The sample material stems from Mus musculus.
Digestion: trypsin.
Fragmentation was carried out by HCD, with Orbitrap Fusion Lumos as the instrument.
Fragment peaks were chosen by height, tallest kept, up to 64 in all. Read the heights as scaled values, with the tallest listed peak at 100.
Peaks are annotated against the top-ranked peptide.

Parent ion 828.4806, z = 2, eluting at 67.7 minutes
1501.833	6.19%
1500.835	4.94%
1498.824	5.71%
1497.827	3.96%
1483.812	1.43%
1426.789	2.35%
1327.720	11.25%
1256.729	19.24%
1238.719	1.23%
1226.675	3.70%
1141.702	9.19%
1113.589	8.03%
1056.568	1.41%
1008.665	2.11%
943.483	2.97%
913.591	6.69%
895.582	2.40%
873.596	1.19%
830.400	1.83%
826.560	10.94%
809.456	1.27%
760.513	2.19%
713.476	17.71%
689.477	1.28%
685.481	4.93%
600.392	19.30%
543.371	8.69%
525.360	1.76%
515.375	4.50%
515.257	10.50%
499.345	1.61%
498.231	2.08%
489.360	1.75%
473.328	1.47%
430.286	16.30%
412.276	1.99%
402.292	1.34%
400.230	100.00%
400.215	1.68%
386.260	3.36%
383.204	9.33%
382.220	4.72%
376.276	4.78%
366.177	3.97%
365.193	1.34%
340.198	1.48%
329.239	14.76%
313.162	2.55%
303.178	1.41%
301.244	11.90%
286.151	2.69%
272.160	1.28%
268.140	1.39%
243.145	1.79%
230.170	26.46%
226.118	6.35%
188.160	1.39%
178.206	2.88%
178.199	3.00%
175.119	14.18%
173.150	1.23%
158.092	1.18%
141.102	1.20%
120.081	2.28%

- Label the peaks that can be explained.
  y1 +R (175.119) | y2 +Q (303.178) | y3 +P (400.230) | y4 +D (515.257) | y7 +SLD (830.400) | y8 +L (943.483) | y9 +L (1056.568) | y10 +G (1113.589) | y11 +I (1226.675) | y12 +T (1327.720) | b1 +(tmt)-V (329.239) | b2 +T (430.286) | b3 +I (543.371) | b4 +G (600.392) | b5 +L (713.476) | b6 +L (826.560) | b7 +S (913.591) | b9 +LD (1141.702) | b10 +D (1256.729) | y1-17 (158.092) | y2-17 (286.151) | y3-18 (382.220) | y3-17 (383.204) | y4-17 (498.231) | b2-18 (412.276) | b3-18 (525.360) | b7-18 (895.582) | b8-18 (1008.665) | b10-18 (1238.719) | a1 (301.244) | a2 (402.292) | a3 (515.375) | a5 (685.481) | internal PQ (226.118) | internal TIG (272.160) | whole tag (230.170)

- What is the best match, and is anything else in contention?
  (tmt)-VTIGLLSLDDPQR
Estimated probability: 99%

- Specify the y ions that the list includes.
  y1, y2, y3, y4, y7, y8, y9, y10, y11 and y12.

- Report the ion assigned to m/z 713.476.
  m/z 713.476 = b5; the first 5 residues (VTIGL), charge 1+.

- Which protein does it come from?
  Inter alpha-trypsin inhibitor, heavy chain 4 (Itih4, A6X935), residues 855 to 867.